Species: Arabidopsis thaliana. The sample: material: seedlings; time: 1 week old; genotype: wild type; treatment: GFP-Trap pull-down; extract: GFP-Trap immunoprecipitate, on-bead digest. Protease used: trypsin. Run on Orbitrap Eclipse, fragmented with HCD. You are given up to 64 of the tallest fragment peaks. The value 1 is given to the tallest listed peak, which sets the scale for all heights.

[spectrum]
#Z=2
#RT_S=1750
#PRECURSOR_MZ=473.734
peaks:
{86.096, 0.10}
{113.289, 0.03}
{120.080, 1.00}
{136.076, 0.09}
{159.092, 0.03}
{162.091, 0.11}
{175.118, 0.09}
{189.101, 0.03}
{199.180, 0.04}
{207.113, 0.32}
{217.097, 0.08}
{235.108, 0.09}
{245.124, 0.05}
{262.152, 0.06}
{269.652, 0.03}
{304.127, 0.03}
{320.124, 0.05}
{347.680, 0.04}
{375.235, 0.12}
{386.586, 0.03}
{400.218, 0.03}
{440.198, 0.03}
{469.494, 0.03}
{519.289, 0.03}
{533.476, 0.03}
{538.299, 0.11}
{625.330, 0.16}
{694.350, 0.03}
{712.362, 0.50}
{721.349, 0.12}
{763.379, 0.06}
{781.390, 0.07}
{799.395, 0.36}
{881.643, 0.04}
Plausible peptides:
1. FSSSYLSR, probability 0.99
Mods: none
Chemical formula: C42H63N11O14
Matched intensity: 83%
Bonds covered: 7 of 7
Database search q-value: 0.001
Protein: Keratin, type I cytoskeletal 9 (KRT9, P35527)
Protein positions: 6-13
Taxon: Homo sapiens
Precursor neutral mass: 945.453 Da
Cleavage: one end was not made by the enzyme
Assignments: 175.12 -> y1, 262.15 -> y2, 375.24 -> y3, 538.30 -> y4, 269.65 -> y4²⁺, 625.33 -> y5, 712.36 -> y6, 799.40 -> y7, 235.11 -> b2, 245.12 -> y2-NH3, 694.35 -> y6-H2O, 347.68 -> y6-H2O²⁺, 781.39 -> y7-H2O, 217.10 -> b2-H2O, 304.13 -> b3-H2O, 207.11 -> a2, 86.10 -> L/I immonium, 120.08 -> F immonium, 136.08 -> Y immonium